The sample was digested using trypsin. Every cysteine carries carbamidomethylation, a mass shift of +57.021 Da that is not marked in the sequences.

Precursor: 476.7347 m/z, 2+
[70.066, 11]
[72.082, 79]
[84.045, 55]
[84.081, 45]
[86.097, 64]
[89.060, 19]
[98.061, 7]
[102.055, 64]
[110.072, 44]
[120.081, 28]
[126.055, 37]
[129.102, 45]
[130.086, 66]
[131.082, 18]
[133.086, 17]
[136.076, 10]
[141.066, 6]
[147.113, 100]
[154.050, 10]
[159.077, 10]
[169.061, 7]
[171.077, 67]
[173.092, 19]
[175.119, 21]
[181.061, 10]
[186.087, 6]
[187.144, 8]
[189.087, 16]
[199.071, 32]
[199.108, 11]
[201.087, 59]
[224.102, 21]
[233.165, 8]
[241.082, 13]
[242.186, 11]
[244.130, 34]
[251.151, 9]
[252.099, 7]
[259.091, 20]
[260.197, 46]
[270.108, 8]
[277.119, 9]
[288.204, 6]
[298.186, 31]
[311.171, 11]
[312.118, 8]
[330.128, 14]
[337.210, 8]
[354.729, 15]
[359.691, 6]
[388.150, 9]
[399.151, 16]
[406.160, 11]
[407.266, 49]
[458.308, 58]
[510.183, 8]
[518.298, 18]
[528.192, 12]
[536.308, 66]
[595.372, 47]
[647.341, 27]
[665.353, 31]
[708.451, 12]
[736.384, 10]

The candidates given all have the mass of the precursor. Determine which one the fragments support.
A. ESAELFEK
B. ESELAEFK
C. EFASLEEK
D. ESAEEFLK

Option D.

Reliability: 99%
Assigned peaks:
  84.045 Imm-E-H2O
  84.081 Imm-K-NH3
  86.097 Imm-L/I
  102.055 a1
  120.081 Imm-F
  129.102 y1-H2O
  130.086 y1-NH3
  147.113 y1
  189.087 a2
  199.071 b2-H2O
  242.186 y2-H2O
  260.197 y2
  270.108 b3-H2O
  312.118 int. AEE-H2O
  330.128 int. AEE
  359.691 y6-H2O(2+)
  388.150 int. EEF-H2O
  399.151 b4-H2O
  406.160 int. EEF
  407.266 y3
  518.298 y4-H2O
  528.192 b5-H2O
  536.308 y4
  647.341 y5-H2O
  665.353 y5
  736.384 y6